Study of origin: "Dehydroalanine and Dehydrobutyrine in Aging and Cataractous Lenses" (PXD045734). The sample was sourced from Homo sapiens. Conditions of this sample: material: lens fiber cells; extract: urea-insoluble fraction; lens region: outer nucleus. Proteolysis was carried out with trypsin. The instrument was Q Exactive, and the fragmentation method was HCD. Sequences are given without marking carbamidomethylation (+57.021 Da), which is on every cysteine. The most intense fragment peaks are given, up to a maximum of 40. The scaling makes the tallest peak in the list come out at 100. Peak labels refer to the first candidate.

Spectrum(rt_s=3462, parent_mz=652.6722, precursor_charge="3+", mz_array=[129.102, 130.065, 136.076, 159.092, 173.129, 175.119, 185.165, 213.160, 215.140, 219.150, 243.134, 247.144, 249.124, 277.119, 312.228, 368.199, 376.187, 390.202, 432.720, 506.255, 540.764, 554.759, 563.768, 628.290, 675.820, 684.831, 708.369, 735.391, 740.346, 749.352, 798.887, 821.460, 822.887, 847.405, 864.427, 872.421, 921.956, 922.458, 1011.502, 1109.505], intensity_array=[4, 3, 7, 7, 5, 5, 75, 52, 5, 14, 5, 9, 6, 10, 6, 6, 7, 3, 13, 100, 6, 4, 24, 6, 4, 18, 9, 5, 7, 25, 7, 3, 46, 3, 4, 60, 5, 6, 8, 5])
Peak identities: nothing assigned
Plausible peptides: unassigned
Neutral mass: 1954.995 Da